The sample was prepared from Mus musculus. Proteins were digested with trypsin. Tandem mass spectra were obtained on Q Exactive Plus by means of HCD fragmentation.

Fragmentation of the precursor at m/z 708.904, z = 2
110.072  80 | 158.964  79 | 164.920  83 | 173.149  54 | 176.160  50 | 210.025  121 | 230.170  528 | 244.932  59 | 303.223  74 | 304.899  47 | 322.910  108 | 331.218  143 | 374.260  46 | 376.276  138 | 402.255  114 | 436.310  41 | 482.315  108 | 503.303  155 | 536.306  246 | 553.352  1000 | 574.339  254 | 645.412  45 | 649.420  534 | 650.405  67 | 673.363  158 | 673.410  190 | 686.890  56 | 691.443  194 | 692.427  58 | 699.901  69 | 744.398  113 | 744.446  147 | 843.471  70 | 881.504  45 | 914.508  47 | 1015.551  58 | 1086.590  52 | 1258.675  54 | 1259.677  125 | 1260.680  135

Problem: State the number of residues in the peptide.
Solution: It has 9 residues.

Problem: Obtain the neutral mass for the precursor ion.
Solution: In daltons, 1415.793, from (m/z − 1.00728) × 2.

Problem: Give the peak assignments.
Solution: y1 at 376.276 | y2 at 536.306 | y3 at 673.363 | y4 at 744.398 | y5 at 843.471 | y6 at 914.508 | y7 at 1015.551 | y8 at 1086.590 | b1 at 331.218 | b2 at 402.255 | b3 at 503.303 | b4 at 574.339 | b5 at 673.410 | b6 at 744.446 | b7 at 881.504 | a1 at 303.223 | a2 at 374.260 | a5 at 645.412 | precursor-18^2 at 699.901 | imm(H) at 110.072 | whole tag at 230.170

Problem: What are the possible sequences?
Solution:
1) [+229.1629]-TATAVAHC[+57.0215]K[+229.1629], 99%

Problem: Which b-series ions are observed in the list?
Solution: b1, b2, b3, b4, b5, b6 and b7.

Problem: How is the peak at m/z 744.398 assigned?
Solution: m/z 744.398 is y4: the last 4 residues (AHCK), charge 1+.

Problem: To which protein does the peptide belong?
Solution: Small ribosomal subunit protein uS9 (Rps16, P14131), residues 18 to 26.